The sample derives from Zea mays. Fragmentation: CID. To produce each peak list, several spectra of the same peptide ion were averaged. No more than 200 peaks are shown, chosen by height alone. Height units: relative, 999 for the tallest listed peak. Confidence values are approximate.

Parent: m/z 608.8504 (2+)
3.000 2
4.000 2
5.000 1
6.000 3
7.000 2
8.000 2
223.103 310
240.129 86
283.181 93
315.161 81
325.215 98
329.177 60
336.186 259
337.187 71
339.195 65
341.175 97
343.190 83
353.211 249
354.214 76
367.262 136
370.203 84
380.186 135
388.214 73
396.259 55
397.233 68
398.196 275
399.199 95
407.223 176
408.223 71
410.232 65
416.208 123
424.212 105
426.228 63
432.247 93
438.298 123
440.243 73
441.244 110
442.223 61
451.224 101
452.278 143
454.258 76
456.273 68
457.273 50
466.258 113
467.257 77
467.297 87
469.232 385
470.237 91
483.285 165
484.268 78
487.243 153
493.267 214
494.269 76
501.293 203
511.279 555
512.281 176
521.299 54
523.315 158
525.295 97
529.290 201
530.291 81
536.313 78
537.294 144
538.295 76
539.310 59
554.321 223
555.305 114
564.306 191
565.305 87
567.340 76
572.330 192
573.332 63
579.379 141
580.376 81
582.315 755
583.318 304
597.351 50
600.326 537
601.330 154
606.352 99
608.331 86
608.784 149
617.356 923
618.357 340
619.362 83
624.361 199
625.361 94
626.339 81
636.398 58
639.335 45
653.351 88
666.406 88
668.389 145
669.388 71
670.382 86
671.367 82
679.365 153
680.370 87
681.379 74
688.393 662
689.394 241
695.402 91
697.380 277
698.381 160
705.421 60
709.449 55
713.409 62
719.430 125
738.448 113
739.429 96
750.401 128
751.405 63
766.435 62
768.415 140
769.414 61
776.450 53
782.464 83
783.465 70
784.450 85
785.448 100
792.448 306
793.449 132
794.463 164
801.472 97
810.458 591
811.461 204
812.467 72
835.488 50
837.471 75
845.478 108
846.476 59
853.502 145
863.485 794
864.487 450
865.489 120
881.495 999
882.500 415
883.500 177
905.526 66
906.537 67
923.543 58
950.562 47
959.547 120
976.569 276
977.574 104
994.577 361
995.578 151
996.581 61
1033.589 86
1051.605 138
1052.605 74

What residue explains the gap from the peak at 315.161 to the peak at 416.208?
The match is threonine (T): gap 101.047, residue mass 101.048.

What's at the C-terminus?
Phenylalanine, symbol F.

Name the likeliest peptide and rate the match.
1) GSLGTIAPIAIGF	99%

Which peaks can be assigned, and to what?
223.103 y2, 336.186 y3, 407.223 y4, 617.356 y6, 688.393 y7, 801.472 y8, 959.547 y10, 315.161 b4, 416.208 b5, 529.290 b6, 600.326 b7, 697.380 b8, 810.458 b9, 881.495 b10, 994.577 b11, 1051.605 b12, 240.129 b3-H2O, 398.196 b5-H2O, 511.279 b6-H2O, 582.315 b7-H2O, 679.365 b8-H2O, 792.448 b9-H2O, 863.485 b10-H2O, 976.569 b11-H2O, 1033.589 b12-H2O, 388.214 a5, 501.293 a6, 572.330 a7, 669.388 a8, 782.464 a9, 853.502 a10, 343.190 GTIA internal, 353.211 APIA internal, 452.278 PIAIG internal, 337.187 y3 isotope, 354.214 APIA internal isotope, 399.199 b5-H2O isotope, 408.223 y4 isotope, 512.281 b6-H2O isotope, 530.291 b6 isotope, 573.332 a7 isotope, 583.318 b7-H2O isotope, 601.330 b7 isotope, 618.357 y6 isotope, 619.362 y6 2nd isotope, 680.370 b8-H2O isotope, 681.379 b8-H2O 2nd isotope, 689.394 y7 isotope, 698.381 b8 isotope, 783.465 a9 isotope, 793.449 b9-H2O isotope, 811.461 b9 isotope, 812.467 b9 2nd isotope, 864.487 b10-H2O isotope, 865.489 b10-H2O 2nd isotope, 882.500 b10 isotope, 883.500 b10 2nd isotope, 977.574 b11-H2O isotope, 995.578 b11 isotope, 996.581 b11 2nd isotope, 1052.605 b12 isotope

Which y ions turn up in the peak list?
y2, y3, y4, y6, y7, y8 and y10.

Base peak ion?
The peak at m/z 881.495 is b10: the first 10 residues (GSLGTIAPIA), charge 1+.

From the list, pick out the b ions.
b4, b5, b6, b7, b8, b9, b10, b11 and b12.

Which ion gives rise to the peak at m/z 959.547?
You are looking at y10 at m/z 959.547, which corresponds to the last 10 residues (GTIAPIAIGF), charge 1+.